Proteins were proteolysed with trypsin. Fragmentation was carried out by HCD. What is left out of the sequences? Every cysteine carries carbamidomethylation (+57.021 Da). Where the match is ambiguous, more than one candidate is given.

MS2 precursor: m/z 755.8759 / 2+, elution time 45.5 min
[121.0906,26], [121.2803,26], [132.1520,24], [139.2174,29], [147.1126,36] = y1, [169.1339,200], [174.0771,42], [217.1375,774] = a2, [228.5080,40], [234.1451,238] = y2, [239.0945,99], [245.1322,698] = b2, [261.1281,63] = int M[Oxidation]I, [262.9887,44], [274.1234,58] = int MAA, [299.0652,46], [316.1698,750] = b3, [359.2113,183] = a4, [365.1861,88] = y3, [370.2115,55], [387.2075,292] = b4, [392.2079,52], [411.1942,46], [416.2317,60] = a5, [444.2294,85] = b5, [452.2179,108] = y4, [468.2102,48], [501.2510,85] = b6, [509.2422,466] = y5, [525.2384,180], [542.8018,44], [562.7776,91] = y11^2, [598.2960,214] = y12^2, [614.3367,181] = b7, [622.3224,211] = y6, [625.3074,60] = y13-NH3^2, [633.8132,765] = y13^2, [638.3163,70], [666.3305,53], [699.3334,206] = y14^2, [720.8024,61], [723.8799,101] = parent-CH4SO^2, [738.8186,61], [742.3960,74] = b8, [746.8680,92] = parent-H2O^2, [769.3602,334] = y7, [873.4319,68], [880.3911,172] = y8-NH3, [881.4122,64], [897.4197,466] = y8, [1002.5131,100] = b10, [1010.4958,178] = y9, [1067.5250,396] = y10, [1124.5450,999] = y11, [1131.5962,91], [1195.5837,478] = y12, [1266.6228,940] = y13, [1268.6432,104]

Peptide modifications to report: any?
Yes; oxidation on M9.

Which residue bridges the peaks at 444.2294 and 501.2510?
Observed 57.0216, residue mass 57.0215, matched to glycine (G).

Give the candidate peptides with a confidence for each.
- IMAAGGLQM[Oxidation]IGSMSK (prob. 99%)

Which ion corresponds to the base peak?
The ion at m/z 1124.5450 is y11, corresponding to the last 11 residues (GGLQMIGSMSK), charge 1+.

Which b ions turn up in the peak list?
b2, b3, b4, b5, b6, b7, b8 and b10.

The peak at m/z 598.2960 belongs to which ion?
The peak at m/z 598.2960 is assigned to y12^2, which represents the last 12 residues (AGGLQMIGSMSK), charge 2+.

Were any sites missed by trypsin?
No.